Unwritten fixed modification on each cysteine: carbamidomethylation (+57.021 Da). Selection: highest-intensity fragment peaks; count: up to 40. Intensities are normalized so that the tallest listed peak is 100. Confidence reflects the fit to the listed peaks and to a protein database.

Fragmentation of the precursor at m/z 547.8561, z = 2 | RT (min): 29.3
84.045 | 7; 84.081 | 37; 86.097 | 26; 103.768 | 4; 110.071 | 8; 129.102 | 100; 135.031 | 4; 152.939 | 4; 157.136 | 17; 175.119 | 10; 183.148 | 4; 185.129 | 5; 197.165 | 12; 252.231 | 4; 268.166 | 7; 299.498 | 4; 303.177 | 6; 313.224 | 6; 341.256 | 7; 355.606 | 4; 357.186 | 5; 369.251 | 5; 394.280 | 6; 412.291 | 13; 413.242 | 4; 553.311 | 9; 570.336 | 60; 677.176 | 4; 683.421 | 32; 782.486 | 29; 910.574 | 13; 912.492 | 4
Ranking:
#1 AIKVIPVAQR - 0.99
Modifications: none
Theoretical neutral mass: 1093.6972 Da
Precursor error: +0.4 ppm
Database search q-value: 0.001
Neutral mass: 1093.698 Da
Peptide ends: one end was not made by the enzyme
Assigned peaks:
- y1, 175.119
- y2, 303.177
- y5, 570.336
- y6, 683.421
- y7, 782.486
- y8, 910.574
- b2, 185.129
- b3, 313.224
- b4, 412.291
- y3-NH3, 357.186
- y5-NH3, 553.311
- b4-H2O, 394.280
- a2, 157.136
- int(PVA), 268.166
- int(IKV), 341.256
- Q-NH3 immonium, 84.045
- K-NH3 immonium, 84.081
- L/I immonium, 86.097

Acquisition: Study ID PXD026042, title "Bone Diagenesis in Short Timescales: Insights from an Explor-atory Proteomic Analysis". The sample material stems from Rattus rattus. Experimental condition: material: limb bone; extract: acid-insoluble guanidine hydrochloride extract. Digestion protease: trypsin. What were the spectra measured on? Q Exactive HF.